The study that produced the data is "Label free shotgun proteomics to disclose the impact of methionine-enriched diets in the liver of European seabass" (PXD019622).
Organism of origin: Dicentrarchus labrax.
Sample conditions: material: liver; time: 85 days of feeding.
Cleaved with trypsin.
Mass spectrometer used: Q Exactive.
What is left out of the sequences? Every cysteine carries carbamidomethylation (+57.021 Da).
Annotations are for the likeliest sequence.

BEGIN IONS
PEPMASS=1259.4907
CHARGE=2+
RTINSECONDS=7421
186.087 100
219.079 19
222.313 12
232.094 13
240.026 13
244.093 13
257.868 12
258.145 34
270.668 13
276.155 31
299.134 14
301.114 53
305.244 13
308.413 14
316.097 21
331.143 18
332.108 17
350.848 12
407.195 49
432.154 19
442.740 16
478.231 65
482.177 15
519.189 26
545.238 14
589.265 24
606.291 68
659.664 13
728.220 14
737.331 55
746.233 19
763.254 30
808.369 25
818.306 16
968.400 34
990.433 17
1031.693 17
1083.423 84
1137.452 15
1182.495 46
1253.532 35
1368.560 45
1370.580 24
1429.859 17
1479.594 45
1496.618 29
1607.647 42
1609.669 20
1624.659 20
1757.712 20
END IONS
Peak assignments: y2 276.16, y3 407.20, y4 478.23, y5 606.29, y6 737.33, y7 808.37, y8 968.40, y9 1083.42, y10 1182.50, y11 1253.53, y12 1368.56, y13 1496.62, b2 186.09, b3 301.11, b4 432.15, b5 519.19, b7 763.25, y2-H2O 258.15, y5-NH3 589.27, y13-NH3 1479.59, y14-NH3 1607.65, b7-NH3 746.23, internal MS 219.08, internal QD 244.09, internal AMQ 331.14, internal SDE 332.11
Interpretation: NADMSDEMQQDAVDCAMQAMEK - almost certain
Elemental formula: C96H156N28O41S5
Calculated monoisotopic mass: 2516.9586 Da
Error: +3.3 ppm
Bonds covered: 17 of 21